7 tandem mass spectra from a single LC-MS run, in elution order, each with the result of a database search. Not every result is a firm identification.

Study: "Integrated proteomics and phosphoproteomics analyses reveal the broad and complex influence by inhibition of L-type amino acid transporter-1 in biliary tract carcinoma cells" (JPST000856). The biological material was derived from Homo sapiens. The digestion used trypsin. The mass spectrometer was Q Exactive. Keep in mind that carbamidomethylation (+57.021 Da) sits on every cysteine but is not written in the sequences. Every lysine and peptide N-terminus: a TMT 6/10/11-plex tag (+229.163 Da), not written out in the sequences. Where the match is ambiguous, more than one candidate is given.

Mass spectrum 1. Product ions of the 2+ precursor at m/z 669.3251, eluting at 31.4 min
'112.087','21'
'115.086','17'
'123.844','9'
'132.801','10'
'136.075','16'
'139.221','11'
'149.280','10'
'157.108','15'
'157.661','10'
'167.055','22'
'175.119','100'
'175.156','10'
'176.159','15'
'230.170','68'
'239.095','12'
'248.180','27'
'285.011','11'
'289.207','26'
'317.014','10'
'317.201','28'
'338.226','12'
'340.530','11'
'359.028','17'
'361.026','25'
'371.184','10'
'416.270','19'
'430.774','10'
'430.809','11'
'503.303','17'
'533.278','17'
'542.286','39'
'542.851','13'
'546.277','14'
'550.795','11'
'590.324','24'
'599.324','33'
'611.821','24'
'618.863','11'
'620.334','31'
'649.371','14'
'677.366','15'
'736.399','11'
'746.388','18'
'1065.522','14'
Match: SVSSSS(+79.97)YRR
Chance of being right: 85%
Could also be: SVSSS(+79.97)SYRR (prob. 5%); SVSSSSY(+79.97)RR (prob. 5%)
Molecular formula: C49[13C]4H90N16[15N]O21P; Precursor error: +1.3 ppm; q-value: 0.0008; Protein: Vimentin (VIM, P08670); Protein positions: 5-13; Measured neutral mass: 1336.636 Da
Ions assigned (top candidate):
'112.087','21' <Imm-R-17>
'115.086','17' <?>
'123.844','9' <?>
'132.801','10' <?>
'136.075','16' <Imm-Y>
'139.221','11' <?>
'149.280','10' <?>
'157.108','15' <y1-18>
'157.661','10' <?>
'167.055','22' <?>
'175.119','100' <y1>
'175.156','10' <?>
'176.159','15' <?>
'230.170','68' <tag ion>
'239.095','12' <?>
'248.180','27' <?>
'285.011','11' <?>
'289.207','26' <a1>
'317.014','10' <?>
'317.201','28' <b1>
'338.226','12' <?>
'340.530','11' <?>
'359.028','17' <?>
'361.026','25' <?>
'371.184','10' <?>
'416.270','19' <b2>
'430.774','10' <?>
'430.809','11' <?>
'503.303','17' <b3>
'533.278','17' <b8-98(2+)>
'542.286','39' <?>
'542.851','13' <?>
'546.277','14' <?>
'550.795','11' <?>
'590.324','24' <?>
'599.324','33' <?>
'611.821','24' <?>
'618.863','11' <?>
'620.334','31' <precursor-98(2+)>
'649.371','14' <a5>
'677.366','15' <b5>
'736.399','11' <?>
'746.388','18' <b6-98>
'1065.522','14' <?>

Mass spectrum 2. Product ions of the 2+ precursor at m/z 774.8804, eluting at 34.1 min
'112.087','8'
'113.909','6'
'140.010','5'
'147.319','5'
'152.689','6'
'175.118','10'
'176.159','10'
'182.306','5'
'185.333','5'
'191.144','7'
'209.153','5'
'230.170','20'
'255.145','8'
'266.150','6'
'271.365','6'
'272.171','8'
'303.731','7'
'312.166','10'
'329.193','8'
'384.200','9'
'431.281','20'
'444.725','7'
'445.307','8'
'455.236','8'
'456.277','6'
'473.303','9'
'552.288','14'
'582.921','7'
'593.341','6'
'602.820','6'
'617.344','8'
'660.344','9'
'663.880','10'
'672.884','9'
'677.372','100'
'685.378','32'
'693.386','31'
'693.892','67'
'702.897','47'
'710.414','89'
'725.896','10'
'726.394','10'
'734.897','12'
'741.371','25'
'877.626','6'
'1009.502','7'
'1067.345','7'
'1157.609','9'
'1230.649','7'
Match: SRGPT(+79.97)PPAM(+15.99)GPR
Chance of being right: 90%
Molecular formula: C59[13C]4H107N19[15N]O21PS; Precursor error: -1.3 ppm; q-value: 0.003; Protein: MAP7 domain-containing protein 1 (MAP7D1, Q3KQU3); Protein positions: 93-104; Measured neutral mass: 1547.746 Da
Ions assigned:
'112.087','8' <Imm-R-17>
'113.909','6' <?>
'140.010','5' <?>
'147.319','5' <?>
'152.689','6' <?>
'175.118','10' <y1>
'176.159','10' <?>
'182.306','5' <?>
'185.333','5' <?>
'191.144','7' <?>
'209.153','5' <?>
'230.170','20' <tag ion>
'255.145','8' <y2-17>
'266.150','6' <PPA internal>
'271.365','6' <?>
'272.171','8' <y2>
'303.731','7' <?>
'312.166','10' <y3-17>
'329.193','8' <y3>
'384.200','9' <?>
'431.281','20' <?>
'444.725','7' <?>
'445.307','8' <a2>
'455.236','8' <?>
'456.277','6' <b2-17>
'473.303','9' <b2>
'552.288','14' <?>
'582.921','7' <?>
'593.341','6' <?>
'602.820','6' <?>
'617.344','8' <?>
'660.344','9' <?>
'663.880','10' <?>
'672.884','9' <?>
'677.372','100' <y7-64>
'685.378','32' <?>
'693.386','31' <?>
'693.892','67' <?>
'702.897','47' <?>
'710.414','89' <b5-98>
'725.896','10' <precursor-98(2+)>
'726.394','10' <precursor-98(2+) isotope>
'734.897','12' <?>
'741.371','25' <y7>
'877.626','6' <?>
'1009.502','7' <?>
'1067.345','7' <?>
'1157.609','9' <?>
'1230.649','7' <?>

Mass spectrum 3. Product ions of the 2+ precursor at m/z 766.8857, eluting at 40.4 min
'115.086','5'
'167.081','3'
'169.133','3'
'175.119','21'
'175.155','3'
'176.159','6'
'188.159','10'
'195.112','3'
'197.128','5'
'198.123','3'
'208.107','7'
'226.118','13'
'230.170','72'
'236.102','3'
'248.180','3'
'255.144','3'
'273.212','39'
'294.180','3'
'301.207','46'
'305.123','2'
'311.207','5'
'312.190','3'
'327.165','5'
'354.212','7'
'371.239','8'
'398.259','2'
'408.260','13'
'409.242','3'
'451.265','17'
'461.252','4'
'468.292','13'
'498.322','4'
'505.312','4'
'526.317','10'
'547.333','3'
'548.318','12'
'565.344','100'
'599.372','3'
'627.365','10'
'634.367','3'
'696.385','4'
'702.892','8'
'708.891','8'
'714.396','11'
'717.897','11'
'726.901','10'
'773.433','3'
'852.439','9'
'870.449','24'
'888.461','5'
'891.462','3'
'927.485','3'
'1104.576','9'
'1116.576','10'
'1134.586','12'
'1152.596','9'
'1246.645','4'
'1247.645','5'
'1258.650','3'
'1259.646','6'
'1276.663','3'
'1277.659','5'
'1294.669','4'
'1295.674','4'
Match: APQTSSS(+79.97)PPPVR
Chance of being right: 95%
Molecular formula: C60[13C]4H107N17[15N]O23P; Precursor error: -2.0 ppm; Protein: Serine/arginine repetitive matrix protein 1 (SRRM1, Q8IYB3); Protein positions: 690-701; Measured neutral mass: 1531.757 Da
Ions assigned:
'115.086','5' <?>
'167.081','3' <?>
'169.133','3' <PV-28 internal>
'175.119','21' <y1>
'175.155','3' <?>
'176.159','6' <?>
'188.159','10' <?>
'195.112','3' <PP internal>
'197.128','5' <PV internal>
'198.123','3' <PQ-28 internal>
'208.107','7' <?>
'226.118','13' <PQ internal>
'230.170','72' <tag ion>
'236.102','3' <?>
'248.180','3' <?>
'255.144','3' <?>
'273.212','39' <a1>
'294.180','3' <PPV internal>
'301.207','46' <b1>
'305.123','2' <?>
'311.207','5' <?>
'312.190','3' <?>
'327.165','5' <PQT internal>
'354.212','7' <y3-17>
'371.239','8' <y3>
'398.259','2' <b2>
'408.260','13' <?>
'409.242','3' <?>
'451.265','17' <y4-17>
'461.252','4' <?>
'468.292','13' <y4>
'498.322','4' <a3>
'505.312','4' <?>
'526.317','10' <b3>
'547.333','3' <?>
'548.318','12' <y5-17>
'565.344','100' <y5>
'599.372','3' <a4>
'627.365','10' <b4>
'634.367','3' <y6-98>
'696.385','4' <b5-18>
'702.892','8' <?>
'708.891','8' <?>
'714.396','11' <b5>
'717.897','11' <precursor-98(2+)>
'726.901','10' <?>
'773.433','3' <?>
'852.439','9' <?>
'870.449','24' <b7-98>
'888.461','5' <?>
'891.462','3' <?>
'927.485','3' <?>
'1104.576','9' <?>
'1116.576','10' <?>
'1134.586','12' <y11-98>
'1152.596','9' <?>
'1246.645','4' <?>
'1247.645','5' <?>
'1258.650','3' <?>
'1259.646','6' <?>
'1276.663','3' <?>
'1277.659','5' <?>
'1294.669','4' <?>
'1295.674','4' <?>

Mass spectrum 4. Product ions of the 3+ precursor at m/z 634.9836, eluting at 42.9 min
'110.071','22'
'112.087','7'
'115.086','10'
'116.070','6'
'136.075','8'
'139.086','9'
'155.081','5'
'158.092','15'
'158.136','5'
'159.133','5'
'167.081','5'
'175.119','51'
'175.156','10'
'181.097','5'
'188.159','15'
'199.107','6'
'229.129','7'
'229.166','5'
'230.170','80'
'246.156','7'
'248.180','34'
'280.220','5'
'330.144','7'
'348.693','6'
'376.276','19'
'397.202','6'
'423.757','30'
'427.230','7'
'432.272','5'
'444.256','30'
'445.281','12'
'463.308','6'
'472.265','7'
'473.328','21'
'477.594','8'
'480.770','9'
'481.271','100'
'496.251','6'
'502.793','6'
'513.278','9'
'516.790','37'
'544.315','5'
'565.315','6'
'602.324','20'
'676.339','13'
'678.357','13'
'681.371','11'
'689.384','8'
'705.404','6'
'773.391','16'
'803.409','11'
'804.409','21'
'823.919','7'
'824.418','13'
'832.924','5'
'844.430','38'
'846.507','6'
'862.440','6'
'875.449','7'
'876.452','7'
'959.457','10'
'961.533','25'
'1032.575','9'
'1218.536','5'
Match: KGSDDAPYS(+79.97)PTAR
Chance of being right: 99%
Molecular formula: C73[13C]8H130N19[15N]2O29P; Precursor error: -0.0 ppm; Protein: Lysine-specific demethylase PHF2 (PHF2, O75151); Protein positions: 897-909; Measured neutral mass: 1901.929 Da
Ions assigned:
'110.071','22' <?>
'112.087','7' <Imm-R-17>
'115.086','10' <?>
'116.070','6' <?>
'136.075','8' <Imm-Y>
'139.086','9' <?>
'155.081','5' <?>
'158.092','15' <y1-17>
'158.136','5' <?>
'159.133','5' <?>
'167.081','5' <?>
'175.119','51' <y1>
'175.156','10' <?>
'181.097','5' <PT-18 internal>
'188.159','15' <?>
'199.107','6' <PT internal>
'229.129','7' <y2-17>
'229.166','5' <?>
'230.170','80' <tag ion>
'246.156','7' <y2>
'248.180','34' <?>
'280.220','5' <?>
'330.144','7' <?>
'348.693','6' <?>
'376.276','19' <?>
'397.202','6' <?>
'423.757','30' <b4(2+)>
'427.230','7' <y4-17>
'432.272','5' <?>
'444.256','30' <y4>
'445.281','12' <?>
'463.308','6' <?>
'472.265','7' <b5-18(2+)>
'473.328','21' <?>
'477.594','8' <?>
'480.770','9' <?>
'481.271','100' <b5(2+)>
'496.251','6' <?>
'502.793','6' <?>
'513.278','9' <y5-98>
'516.790','37' <b6(2+)>
'544.315','5' <?>
'565.315','6' <b7(2+)>
'602.324','20' <precursor-98(3+)>
'676.339','13' <y6-98>
'678.357','13' <?>
'681.371','11' <?>
'689.384','8' <?>
'705.404','6' <?>
'773.391','16' <y7-98>
'803.409','11' <?>
'804.409','21' <?>
'823.919','7' <?>
'824.418','13' <?>
'832.924','5' <?>
'844.430','38' <y8-98>
'846.507','6' <b4>
'862.440','6' <?>
'875.449','7' <?>
'876.452','7' <?>
'959.457','10' <y9-98>
'961.533','25' <b5>
'1032.575','9' <b6>
'1218.536','5' <y12-98>

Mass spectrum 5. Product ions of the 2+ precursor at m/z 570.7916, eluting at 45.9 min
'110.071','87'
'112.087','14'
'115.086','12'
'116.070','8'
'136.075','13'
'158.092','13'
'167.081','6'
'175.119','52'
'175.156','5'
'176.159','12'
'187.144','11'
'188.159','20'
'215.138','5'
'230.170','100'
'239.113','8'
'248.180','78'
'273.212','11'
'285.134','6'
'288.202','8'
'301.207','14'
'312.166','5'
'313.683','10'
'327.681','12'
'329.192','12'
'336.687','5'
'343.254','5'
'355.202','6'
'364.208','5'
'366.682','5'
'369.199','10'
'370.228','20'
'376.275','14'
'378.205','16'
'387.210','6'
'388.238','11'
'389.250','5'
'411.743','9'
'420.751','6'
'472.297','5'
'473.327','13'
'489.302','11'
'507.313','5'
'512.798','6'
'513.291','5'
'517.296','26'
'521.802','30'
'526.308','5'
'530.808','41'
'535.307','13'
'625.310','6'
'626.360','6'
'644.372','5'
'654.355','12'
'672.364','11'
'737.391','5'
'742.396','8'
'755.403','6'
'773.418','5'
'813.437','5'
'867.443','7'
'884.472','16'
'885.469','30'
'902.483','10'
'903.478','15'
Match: AS(+79.97)FHTIR
Chance of being right: 75%
Could also be: ASFHT(+79.97)IR (prob. 20%)
Protein: ELL-associated factor 1 (EAF1, Q96JC9); Protein positions: 28-34; Measured neutral mass: 1139.569 Da
Ions assigned (top candidate):
'110.071','87' <Imm-H>
'112.087','14' <Imm-R-17>
'115.086','12' <?>
'116.070','8' <?>
'136.075','13' <?>
'158.092','13' <y1-17>
'167.081','6' <?>
'175.119','52' <y1>
'175.156','5' <?>
'176.159','12' <?>
'187.144','11' <?>
'188.159','20' <?>
'215.138','5' <?>
'230.170','100' <tag ion>
'239.113','8' <?>
'248.180','78' <?>
'273.212','11' <a1>
'285.134','6' <?>
'288.202','8' <y2>
'301.207','14' <b1>
'312.166','5' <?>
'313.683','10' <?>
'327.681','12' <b4-98(2+)>
'329.192','12' <?>
'336.687','5' <?>
'343.254','5' <?>
'355.202','6' <?>
'364.208','5' <?>
'366.682','5' <?>
'369.199','10' <?>
'370.228','20' <b2-98>
'376.275','14' <?>
'378.205','16' <b5-98(2+)>
'387.210','6' <?>
'388.238','11' <?>
'389.250','5' <y3>
'411.743','9' <?>
'420.751','6' <?>
'472.297','5' <?>
'473.327','13' <?>
'489.302','11' <?>
'507.313','5' <?>
'512.798','6' <?>
'513.291','5' <?>
'517.296','26' <b3-98>
'521.802','30' <precursor-98(2+)>
'526.308','5' <y4>
'530.808','41' <?>
'535.307','13' <?>
'625.310','6' <?>
'626.360','6' <?>
'644.372','5' <?>
'654.355','12' <b4-98>
'672.364','11' <?>
'737.391','5' <?>
'742.396','8' <y6-98>
'755.403','6' <b5-98>
'773.418','5' <?>
'813.437','5' <?>
'867.443','7' <?>
'884.472','16' <?>
'885.469','30' <?>
'902.483','10' <?>
'903.478','15' <?>

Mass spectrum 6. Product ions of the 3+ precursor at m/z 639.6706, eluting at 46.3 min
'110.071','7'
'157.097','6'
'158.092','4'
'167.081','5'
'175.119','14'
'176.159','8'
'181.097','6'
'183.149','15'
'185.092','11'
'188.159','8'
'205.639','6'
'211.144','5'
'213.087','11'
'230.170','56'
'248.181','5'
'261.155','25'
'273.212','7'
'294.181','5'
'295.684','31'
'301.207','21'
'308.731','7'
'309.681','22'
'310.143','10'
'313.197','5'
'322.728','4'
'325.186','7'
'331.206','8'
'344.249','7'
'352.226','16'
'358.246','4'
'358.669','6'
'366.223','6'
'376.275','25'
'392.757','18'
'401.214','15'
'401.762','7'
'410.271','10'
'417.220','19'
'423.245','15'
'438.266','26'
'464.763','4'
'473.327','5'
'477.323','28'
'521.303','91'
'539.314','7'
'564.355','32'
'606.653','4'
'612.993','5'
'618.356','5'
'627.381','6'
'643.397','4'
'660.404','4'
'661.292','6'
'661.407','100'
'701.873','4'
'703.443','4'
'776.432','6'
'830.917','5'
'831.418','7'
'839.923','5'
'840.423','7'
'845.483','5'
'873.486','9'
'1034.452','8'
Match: AHT(+79.97)PLNTPDPSTK
Chance of being right: 99%
Molecular formula: C75[13C]8H136N19[15N]2O28P; Precursor error: +4.7 ppm; Protein: Histone-lysine N-methyltransferase SETD2 (SETD2, Q9BYW2); Protein positions: 1851-1863; Measured neutral mass: 1915.990 Da
Ions assigned:
'110.071','7' <Imm-H>
'157.097','6' <PS-28 internal>
'158.092','4' <?>
'167.081','5' <PS-18 internal>
'175.119','14' <?>
'176.159','8' <?>
'181.097','6' <?>
'183.149','15' <PL-28 internal>
'185.092','11' <PS internal>
'188.159','8' <?>
'205.639','6' <?>
'211.144','5' <PL internal>
'213.087','11' <PD internal>
'230.170','56' <tag ion>
'248.181','5' <?>
'261.155','25' <b3-98(2+)>
'273.212','7' <a1>
'294.181','5' <?>
'295.684','31' <?>
'301.207','21' <b1>
'308.731','7' <?>
'309.681','22' <b4-98(2+)>
'310.143','10' <b3(2+)>
'313.197','5' <?>
'322.728','4' <?>
'325.186','7' <PLN internal>
'331.206','8' <y4(2+)>
'344.249','7' <?>
'352.226','16' <?>
'358.246','4' <?>
'358.669','6' <b4(2+)>
'366.223','6' <b5-98(2+)>
'376.275','25' <y1>
'392.757','18' <?>
'401.214','15' <?>
'401.762','7' <?>
'410.271','10' <a2>
'417.220','19' <?>
'423.245','15' <b6-98(2+)>
'438.266','26' <b2>
'464.763','4' <?>
'473.327','5' <?>
'477.323','28' <y2>
'521.303','91' <b3-98>
'539.314','7' <?>
'564.355','32' <y3>
'606.653','4' <?>
'612.993','5' <?>
'618.356','5' <b4-98>
'627.381','6' <?>
'643.397','4' <y4-18>
'660.404','4' <?>
'661.292','6' <?>
'661.407','100' <y4>
'701.873','4' <?>
'703.443','4' <?>
'776.432','6' <y5>
'830.917','5' <?>
'831.418','7' <?>
'839.923','5' <?>
'840.423','7' <?>
'845.483','5' <b6-98>
'873.486','9' <y6>
'1034.452','8' <?>

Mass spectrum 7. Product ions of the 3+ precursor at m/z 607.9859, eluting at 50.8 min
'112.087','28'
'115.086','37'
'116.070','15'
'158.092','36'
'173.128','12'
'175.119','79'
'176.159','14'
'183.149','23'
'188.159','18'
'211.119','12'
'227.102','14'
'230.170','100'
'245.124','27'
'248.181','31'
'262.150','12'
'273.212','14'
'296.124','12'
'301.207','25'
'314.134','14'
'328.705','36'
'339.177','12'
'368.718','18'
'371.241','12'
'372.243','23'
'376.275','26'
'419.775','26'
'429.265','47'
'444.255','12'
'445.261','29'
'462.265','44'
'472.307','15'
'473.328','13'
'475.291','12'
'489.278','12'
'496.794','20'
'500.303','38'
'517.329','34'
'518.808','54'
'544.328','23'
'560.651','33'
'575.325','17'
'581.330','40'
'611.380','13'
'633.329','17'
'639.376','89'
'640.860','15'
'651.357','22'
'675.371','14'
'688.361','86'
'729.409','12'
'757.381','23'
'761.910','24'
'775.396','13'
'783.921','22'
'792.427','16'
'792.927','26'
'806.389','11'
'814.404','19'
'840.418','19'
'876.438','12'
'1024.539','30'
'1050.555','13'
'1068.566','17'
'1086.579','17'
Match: AAGARPLT(+79.97)SPESLSR
Chance of being right: 80%
Could also be: AAGARPLTS(+79.97)PESLSR (prob. 15%)
Protein: Large proline-rich protein BAG6 (BAG6, P46379); Protein positions: 1073-1087; Measured neutral mass: 1820.936 Da
Ions assigned (top candidate):
'112.087','28' <Imm-R-17>
'115.086','37' <?>
'116.070','15' <?>
'158.092','36' <y1-17>
'173.128','12' <?>
'175.119','79' <y1>
'176.159','14' <?>
'183.149','23' <?>
'188.159','18' <?>
'211.119','12' <?>
'227.102','14' <PE internal>
'230.170','100' <tag ion>
'245.124','27' <y2-17>
'248.181','31' <?>
'262.150','12' <y2>
'273.212','14' <a1>
'296.124','12' <SPE-18 internal>
'301.207','25' <b1>
'314.134','14' <SPE internal>
'328.705','36' <b5(2+)>
'339.177','12' <?>
'368.718','18' <b6-17(2+)>
'371.241','12' <?>
'372.243','23' <b2>
'376.275','26' <?>
'419.775','26' <?>
'429.265','47' <b3>
'444.255','12' <y4-18>
'445.261','29' <?>
'462.265','44' <y4>
'472.307','15' <a4>
'473.328','13' <?>
'475.291','12' <b8-98(2+)>
'489.278','12' <?>
'496.794','20' <?>
'500.303','38' <b4>
'517.329','34' <?>
'518.808','54' <b9-98(2+)>
'544.328','23' <?>
'560.651','33' <?>
'575.325','17' <precursor-98(3+)>
'581.330','40' <?>
'611.380','13' <?>
'633.329','17' <?>
'639.376','89' <b5-17>
'640.860','15' <?>
'651.357','22' <?>
'675.371','14' <b12-98(2+)>
'688.361','86' <y6>
'729.409','12' <?>
'757.381','23' <y7-18>
'761.910','24' <?>
'775.396','13' <y7>
'783.921','22' <?>
'792.427','16' <?>
'792.927','26' <?>
'806.389','11' <?>
'814.404','19' <?>
'840.418','19' <?>
'876.438','12' <?>
'1024.539','30' <?>
'1050.555','13' <?>
'1068.566','17' <y10-98>
'1086.579','17' <?>